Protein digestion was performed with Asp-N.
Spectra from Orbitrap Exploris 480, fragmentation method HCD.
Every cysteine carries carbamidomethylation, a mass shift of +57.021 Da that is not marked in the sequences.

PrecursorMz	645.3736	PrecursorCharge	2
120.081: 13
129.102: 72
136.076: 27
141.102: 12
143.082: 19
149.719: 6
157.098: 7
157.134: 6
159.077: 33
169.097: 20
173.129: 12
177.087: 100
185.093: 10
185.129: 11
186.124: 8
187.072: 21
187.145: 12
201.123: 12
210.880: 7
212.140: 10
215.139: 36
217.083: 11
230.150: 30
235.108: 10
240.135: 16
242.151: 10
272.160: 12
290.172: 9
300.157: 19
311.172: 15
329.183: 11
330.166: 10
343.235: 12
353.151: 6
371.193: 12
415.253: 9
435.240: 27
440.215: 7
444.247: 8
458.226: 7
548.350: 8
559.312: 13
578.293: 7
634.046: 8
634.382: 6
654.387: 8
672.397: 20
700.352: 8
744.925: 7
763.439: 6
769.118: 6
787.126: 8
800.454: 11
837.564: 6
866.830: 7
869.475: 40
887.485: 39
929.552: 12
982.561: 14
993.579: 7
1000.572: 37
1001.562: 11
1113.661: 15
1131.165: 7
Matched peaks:
177.087: y2
290.172: y3
230.150: b2
343.235: b3
559.312: b5
672.397: b6
800.454: b7
887.485: b8
444.247: b8(2+)
1000.572: b9
1113.661: b10
159.077: y2-H2O
272.160: y3-H2O
212.140: b2-H2O
654.387: b6-H2O
869.475: b8-H2O
435.240: b8-H2O(2+)
982.561: b9-H2O
173.129: int. IS-CO
187.145: int. LT-CO
201.123: int. IS
215.139: int. LT
217.083: int. SE
242.151: int. IQ
311.172: int. IQS-H2O
329.183: int. IQS
330.166: int. ISE
371.193: int. EIQ
415.253: int. SILT
458.226: int. SEIQ
Candidate: TKISEIQSILTG
Match probability: 90%
Alternative assignments: none close
Chemical formula: C56H100N14O20; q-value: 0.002; Neutral mass: 1288.733 Da; Cleavage: one end was not made by the enzyme